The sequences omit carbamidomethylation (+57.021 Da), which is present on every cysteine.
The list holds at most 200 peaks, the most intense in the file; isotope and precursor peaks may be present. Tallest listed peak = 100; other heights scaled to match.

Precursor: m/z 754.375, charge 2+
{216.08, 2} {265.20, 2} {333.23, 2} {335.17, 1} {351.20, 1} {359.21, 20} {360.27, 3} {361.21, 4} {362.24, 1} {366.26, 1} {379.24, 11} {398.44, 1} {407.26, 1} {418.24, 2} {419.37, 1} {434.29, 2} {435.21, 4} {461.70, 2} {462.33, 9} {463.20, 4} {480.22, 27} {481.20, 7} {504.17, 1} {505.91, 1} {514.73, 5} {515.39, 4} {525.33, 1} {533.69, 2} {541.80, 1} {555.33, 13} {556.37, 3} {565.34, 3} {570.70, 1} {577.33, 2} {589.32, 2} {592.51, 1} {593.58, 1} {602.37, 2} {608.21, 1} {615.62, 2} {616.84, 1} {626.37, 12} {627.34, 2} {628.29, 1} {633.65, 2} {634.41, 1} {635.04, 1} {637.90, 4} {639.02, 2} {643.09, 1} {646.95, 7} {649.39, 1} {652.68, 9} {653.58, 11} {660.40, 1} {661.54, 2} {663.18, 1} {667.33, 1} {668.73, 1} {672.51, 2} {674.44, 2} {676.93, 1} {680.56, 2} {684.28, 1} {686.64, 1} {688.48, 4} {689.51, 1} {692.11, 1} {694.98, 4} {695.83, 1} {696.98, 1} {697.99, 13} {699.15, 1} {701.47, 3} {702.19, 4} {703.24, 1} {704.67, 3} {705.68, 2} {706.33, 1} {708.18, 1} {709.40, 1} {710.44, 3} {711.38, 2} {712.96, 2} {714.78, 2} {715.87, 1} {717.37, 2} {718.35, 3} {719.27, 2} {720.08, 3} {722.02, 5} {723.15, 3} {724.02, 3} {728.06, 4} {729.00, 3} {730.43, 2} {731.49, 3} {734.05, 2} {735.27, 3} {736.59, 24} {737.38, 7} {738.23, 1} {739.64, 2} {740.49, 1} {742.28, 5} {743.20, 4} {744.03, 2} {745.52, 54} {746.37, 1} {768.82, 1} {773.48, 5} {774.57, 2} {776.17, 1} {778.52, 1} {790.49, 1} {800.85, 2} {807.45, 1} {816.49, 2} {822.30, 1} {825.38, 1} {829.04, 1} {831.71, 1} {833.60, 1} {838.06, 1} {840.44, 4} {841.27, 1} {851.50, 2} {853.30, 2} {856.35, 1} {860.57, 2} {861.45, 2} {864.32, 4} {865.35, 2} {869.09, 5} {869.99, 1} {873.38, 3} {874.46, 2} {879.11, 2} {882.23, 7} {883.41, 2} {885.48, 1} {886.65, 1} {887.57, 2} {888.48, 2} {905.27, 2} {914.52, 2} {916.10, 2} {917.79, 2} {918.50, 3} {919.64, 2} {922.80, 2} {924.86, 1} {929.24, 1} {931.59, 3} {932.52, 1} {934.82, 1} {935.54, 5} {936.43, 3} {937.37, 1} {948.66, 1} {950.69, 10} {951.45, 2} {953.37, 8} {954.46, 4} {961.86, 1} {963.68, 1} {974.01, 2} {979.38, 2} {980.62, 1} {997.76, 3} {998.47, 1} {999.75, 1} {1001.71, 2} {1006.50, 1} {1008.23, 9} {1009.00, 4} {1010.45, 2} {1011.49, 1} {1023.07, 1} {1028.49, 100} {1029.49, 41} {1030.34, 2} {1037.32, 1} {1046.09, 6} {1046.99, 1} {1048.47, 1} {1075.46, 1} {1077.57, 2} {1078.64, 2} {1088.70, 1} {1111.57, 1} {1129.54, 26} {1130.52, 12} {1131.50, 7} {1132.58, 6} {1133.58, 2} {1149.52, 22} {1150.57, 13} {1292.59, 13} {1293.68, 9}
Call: NTYTPGTFAPVPDK, probability 99%
Elemental formula: C69H102N16O22 | Theoretical neutral mass: 1506.7355 Da | Explained intensity: 52% | Cleavages seen: 7 of 13 | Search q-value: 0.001 | Observed mass: 1506.735 Da | Order taken from the database: N1-T2, P5-T7, P10-V11, P12-K14
Fragment assignments: y3+ at 359.21, y5+ at 555.33, y6+ at 626.37, y7+ at 773.48, y10+ at 1028.49, y10++ at 514.73, y11+ at 1129.54, y12+ at 1292.59, b3+ at 379.24, b4+ at 480.22, b7+ at 735.27, b9+ at 953.37, b11+ at 1149.52, y10-H2O+ at 1010.45, b3-H2O+ at 361.21, b4-H2O+ at 462.33, b7-NH3+ at 718.35, b8-H2O+ at 864.32, precursor-H2O++ at 745.52, y3+ M+1 at 360.27, b3-H2O+ M+1 at 362.24, b4+ M+1 at 481.20, y5+ M+1 at 556.37, y6+ M+1 at 627.34, y7+ M+1 at 774.57, b9+ M+1 at 954.46, y10-H2O+ M+1 at 1011.49, y10+ M+1 at 1029.49, y11+ M+1 at 1130.52, b11+ M+1 at 1150.57, y12+ M+1 at 1293.68

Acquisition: The sample was sourced from Magallana gigas. Sample conditions: material: gill mitochondria; extract: phosphoprotein-enriched mitochondrial proteins. Digestion was done with trypsin. Fragment ions were generated by CID. MS2 resolution: low (0.5 m/z tolerance).